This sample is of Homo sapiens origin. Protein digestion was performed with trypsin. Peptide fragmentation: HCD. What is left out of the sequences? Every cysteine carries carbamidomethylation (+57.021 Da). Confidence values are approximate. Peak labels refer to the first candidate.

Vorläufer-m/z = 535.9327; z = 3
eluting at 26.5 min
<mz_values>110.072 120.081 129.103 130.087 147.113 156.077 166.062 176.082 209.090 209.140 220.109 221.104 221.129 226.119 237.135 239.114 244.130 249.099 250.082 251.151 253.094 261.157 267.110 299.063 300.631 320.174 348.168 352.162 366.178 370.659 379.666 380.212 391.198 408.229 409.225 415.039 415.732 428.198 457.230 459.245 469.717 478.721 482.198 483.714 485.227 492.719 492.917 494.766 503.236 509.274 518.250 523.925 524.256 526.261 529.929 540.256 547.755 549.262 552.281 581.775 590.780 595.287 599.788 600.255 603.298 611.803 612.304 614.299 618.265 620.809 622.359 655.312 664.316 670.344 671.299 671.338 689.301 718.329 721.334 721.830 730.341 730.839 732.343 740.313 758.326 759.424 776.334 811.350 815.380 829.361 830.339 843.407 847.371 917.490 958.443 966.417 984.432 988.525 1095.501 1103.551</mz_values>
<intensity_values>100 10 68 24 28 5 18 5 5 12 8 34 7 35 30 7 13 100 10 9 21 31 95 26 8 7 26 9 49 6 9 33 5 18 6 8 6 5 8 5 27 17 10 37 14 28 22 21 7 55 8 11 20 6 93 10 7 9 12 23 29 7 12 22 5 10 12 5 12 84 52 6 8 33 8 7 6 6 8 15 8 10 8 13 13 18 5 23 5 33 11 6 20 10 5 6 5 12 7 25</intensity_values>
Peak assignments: 249.099 (b2-H2O+) | 110.072 (imm(H)) | 267.110 (b2+) | 529.929 (precursor-H2O+++) | 620.809 (y11++) | 129.103 (y1-H2O+) | 509.274 (y4+) | 622.359 (y5+) | 366.178 (b3+) | 483.714 (b9-H2O++) | 670.344 (y12++) | 380.212 (y6++) | 829.361 (b8-H2O+) | 261.157 (y2+) | 237.135 (internal HV) | 590.780 (b11-H2O++) | 147.113 (y1+) | 492.719 (b9++) | 348.168 (b3-H2O+) | 1103.551 (y10+) | 130.087 (y1-NH3+) | 600.255 (b5-H2O+) | 492.917 (y13+++) | 253.094 (internal HN(deam)) | 494.766 (y9++) | 847.371 (b8+) | 408.229 (y3+) | 759.424 (y6+) | 721.830 (b13-NH3++) | 485.227 (b4-H2O+) | 758.326 (b7-H2O+) | 244.130 (y2-NH3+) | 988.525 (y9+) | 552.281 (y10++) | 599.788 (b11++) | 618.265 (b5+) | 612.304 (y11-H2O++ M+1) | 209.140 (internal HV-CO) | 830.339 (b8-NH3+) | 540.256 (b10-H2O++) | 917.490 (y8+) | 611.803 (y11-H2O++) | 730.839 (b13++ M+1) | 120.081 (imm(F)) | 352.162 (internal VHN(deam)) | 549.262 (b10++) | 379.666 (b7-H2O++) | 251.151 (internal HL) | 730.341 (b13++) | 721.334 (b13-H2O++) | 671.299 (b6-H2O+) | 300.631 (b5-H2O++) | 664.316 (b12-H2O++) | 503.236 (b4+) | 239.114 (a2+) | 689.301 (b6+) | 966.417 (b9-H2O+) | 415.732 (y7++) | 776.334 (b7+) | 459.245 (y8++) | 984.432 (b9+) | 391.198 (y3-NH3+)
Top candidate: EHVHN(deam)ASAHLTFNK [99%]
Modifications: deamidation on N5
Precursor mass error: +4.2 ppm
Cleavages seen: 13 of 13
Protein match: Carbohydrate sulfotransferase 12 (CHST12, Q9NRB3)